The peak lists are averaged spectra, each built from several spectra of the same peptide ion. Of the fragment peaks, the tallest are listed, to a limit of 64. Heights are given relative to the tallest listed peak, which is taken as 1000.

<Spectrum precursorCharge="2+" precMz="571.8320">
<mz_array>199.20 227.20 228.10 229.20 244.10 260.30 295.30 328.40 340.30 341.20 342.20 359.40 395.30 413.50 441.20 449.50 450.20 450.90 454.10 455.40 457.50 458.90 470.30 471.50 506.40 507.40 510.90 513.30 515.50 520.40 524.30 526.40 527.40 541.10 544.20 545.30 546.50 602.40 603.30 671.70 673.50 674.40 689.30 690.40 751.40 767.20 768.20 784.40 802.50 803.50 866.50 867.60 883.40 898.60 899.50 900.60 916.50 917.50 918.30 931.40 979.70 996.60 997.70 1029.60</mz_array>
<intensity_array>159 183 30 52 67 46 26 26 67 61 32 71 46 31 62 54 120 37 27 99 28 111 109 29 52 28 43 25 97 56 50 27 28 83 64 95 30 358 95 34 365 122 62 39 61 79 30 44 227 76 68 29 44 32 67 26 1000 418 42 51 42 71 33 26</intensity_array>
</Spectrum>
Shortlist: {"LLNEAGWVLK": "99%"}
Calculated monoisotopic mass: 1141.6495 Da; Backbone bonds with an ion: 9 of 9; Protein: Uncharacterized protein YejA (yejA, P33913); Residues: 409-418; Taxon: Escherichia coli; Order not fixed by the main ion series: none
Peaks accounted for: 916.50 is y8+; 917.50 is y8+ iso1; 673.50 is y6+; 602.40 is y5+; 802.50 is y7+; 227.20 is b2+; 199.20 is a2+; 674.40 is y6+ iso1; 458.90 is y8++; 470.30 is b4+; 515.50 is y9++; 603.30 is y5+ iso1; 545.30 is y4+; 803.50 is y7+ iso1; 359.40 is y3+; 996.60 is b9+; 866.50 is b8-NH3+; 899.50 is y8-NH3+; 524.30 is b5-NH3+; 260.30 is y2+; 784.40 is b7+; 997.70 is b9+ iso1; 898.60 is y8-H2O+; 867.60 is b8-NH3+ iso1; 527.40 is y4-H2O+; 900.60 is y8-NH3+ iso1; 1029.60 is y9+; 513.30 is a5+

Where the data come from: The material is from Escherichia coli. Fragmentation was carried out by CID. MS2 resolution: low (0.5 m/z tolerance).